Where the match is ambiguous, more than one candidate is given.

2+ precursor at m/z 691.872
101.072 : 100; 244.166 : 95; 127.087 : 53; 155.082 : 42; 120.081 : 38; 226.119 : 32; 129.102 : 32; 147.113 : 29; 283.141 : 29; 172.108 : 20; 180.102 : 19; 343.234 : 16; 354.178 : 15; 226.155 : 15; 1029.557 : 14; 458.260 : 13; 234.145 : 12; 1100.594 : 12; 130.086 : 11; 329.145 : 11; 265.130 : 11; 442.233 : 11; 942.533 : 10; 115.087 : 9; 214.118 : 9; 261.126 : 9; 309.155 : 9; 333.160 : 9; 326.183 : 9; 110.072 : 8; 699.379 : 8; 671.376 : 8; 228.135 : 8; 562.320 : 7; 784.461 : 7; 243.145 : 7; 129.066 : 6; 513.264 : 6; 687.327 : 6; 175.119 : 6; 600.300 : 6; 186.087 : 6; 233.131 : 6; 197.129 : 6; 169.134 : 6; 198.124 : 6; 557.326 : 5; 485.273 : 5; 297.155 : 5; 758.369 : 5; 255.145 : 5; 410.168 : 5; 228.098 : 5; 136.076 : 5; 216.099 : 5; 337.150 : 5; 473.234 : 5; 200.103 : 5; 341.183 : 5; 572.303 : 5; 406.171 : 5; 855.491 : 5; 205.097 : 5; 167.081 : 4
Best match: GPQASSALNVDVPK
Reliability: very strong
PTMs: none
Calculated mass: 1381.7201 Da
Backbone bonds with an ion: 12 of 13
Source protein: AHNAK nucleoprotein (AHNAK, A0ABI8ARF9)
Location: 5520-5533
Observed mass: 1381.729 Da
Stretches of unproven order: G1-P2
Fragment ions:
  101.07 immonium Q
  127.09 a2
  129.10 y1-H2O
  130.09 y1-NH3
  147.11 y1
  155.08 b2
  169.13 int VP-CO
  172.11 int QA-CO
  197.13 int VP
  198.12 int PQ-CO
  200.10 int QA
  214.12 int NV
  226.12 int PQ
  226.16 y2-H2O
  228.14 int LN
  244.17 y2
  255.15 a3
  265.13 b3-H2O
  283.14 b3
  297.16 int PQA
  326.18 a4
  329.15 int NVD
  337.15 b4-NH3
  343.23 y3
  354.18 b4
  442.23 int LNVD
  458.26 y4
  557.33 y5
  671.38 y6
  784.46 y7
  855.49 y8
  942.53 y9
  1029.56 y10
  1100.59 y11

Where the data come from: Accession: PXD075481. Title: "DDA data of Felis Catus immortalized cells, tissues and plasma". Taxon: Felis catus. Recorded for this sample: material: brain tissue; health: healthy. The proteins underwent trypsin digestion. Acquisition details: instrument Q Exactive HF, fragmentation HCD.